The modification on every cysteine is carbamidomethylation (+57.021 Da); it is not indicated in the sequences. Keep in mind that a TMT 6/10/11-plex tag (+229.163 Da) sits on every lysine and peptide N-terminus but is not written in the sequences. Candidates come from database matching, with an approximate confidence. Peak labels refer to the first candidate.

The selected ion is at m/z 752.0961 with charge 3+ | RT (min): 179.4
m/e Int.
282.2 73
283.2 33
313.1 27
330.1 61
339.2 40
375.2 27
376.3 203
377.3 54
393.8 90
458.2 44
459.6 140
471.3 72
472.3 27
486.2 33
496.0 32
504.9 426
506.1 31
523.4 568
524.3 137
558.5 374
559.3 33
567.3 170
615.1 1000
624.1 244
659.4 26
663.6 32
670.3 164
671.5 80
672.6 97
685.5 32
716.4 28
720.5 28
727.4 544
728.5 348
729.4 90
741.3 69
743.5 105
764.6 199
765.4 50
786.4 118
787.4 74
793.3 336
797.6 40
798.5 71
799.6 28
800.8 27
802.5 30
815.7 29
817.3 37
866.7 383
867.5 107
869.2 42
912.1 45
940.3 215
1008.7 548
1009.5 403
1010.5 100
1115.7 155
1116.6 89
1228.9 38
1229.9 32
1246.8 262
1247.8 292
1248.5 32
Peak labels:
y1 +K 376.3
y2 +F 523.4
y3 +F 670.3
y4 +G 727.4
y5 +A 798.5
y7 +PL 1008.7
y7(2+) 504.9
b3 +GLA 471.3
b6 +PFA 786.4
b6(2+) 393.8
b7(2+) +M 459.6
b9(2+) +ES 567.3
b10 +L 1246.8
b10(2+) 624.1
b11(2+) +P 672.6
b13(2+) +LA 764.6
b14(2+) +G 793.3
b15(2+) +F 866.7
b16(2+) +F 940.3
b9-H2O 1115.7
b9-H2O(2+) 558.5
b10-H2O(2+) 615.1
y1 13C 377.3
b3 13C 472.3
y2 13C 524.3
y3 13C 671.5
b6 13C 787.4
y5 13C 799.6
y7 13C 1009.5
b9-H2O 13C 1116.6
Candidates, best first:
1. GLAPFAMESLPLAGFFK (prob. 99%)
Modifications: only the fixed ones
Error: +1.2 ppm
Matched intensity: 78%
Backbone bonds with an ion: 11 of 16
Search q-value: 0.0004
Protein match: DExH-box ATP-dependent RNA helicase DExH5 (PAPYR_2086, A0ABQ8UQR5)
Position in protein: 2147-2163
Neutral mass: 2253.266 Da
Stretches of unproven order: G1-A3, P4-A6, E8-S9

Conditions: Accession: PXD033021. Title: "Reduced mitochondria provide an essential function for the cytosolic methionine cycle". Sample species: Paratrimastix pyriformis. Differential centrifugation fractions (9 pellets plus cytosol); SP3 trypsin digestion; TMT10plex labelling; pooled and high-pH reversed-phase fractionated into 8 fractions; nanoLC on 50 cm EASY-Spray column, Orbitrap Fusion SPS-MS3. Experimental condition: material: cells; tmt channels: differential centrifugation subcellular fractions (LOPIT). Protein digestion was performed with trypsin. Acquisition details: instrument Orbitrap Fusion, fragmentation CID. Fragment m/z values are accurate only to about 0.5.